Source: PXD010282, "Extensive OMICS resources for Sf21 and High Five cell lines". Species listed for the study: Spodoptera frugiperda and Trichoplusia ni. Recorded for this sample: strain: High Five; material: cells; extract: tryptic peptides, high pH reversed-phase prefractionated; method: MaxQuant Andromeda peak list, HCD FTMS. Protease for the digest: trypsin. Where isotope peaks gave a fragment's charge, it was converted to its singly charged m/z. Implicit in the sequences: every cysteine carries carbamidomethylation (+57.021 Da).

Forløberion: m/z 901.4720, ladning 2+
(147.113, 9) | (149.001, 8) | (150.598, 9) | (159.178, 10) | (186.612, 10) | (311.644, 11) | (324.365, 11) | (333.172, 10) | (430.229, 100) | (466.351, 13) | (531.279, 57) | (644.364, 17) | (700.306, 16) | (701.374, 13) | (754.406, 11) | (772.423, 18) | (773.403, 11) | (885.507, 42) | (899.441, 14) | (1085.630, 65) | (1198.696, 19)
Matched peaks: y1 at 147.11 | y4 at 430.23 | y5 at 531.28 | y6 at 644.36 | y7 at 772.42 | y8 at 885.51 | y10 at 1085.63 | y11 at 1198.70 | y7-H2O at 754.41 | b6-NH3 at 700.31 | b8-H2O at 899.44
Assignment: QSMEQLSLIQITPDAK [almost certain, 99%]
Modifications: none | Share of listed intensity explained: 78% | Order not fixed by the main ion series: Q1-Q5, S7-L8, P13-A15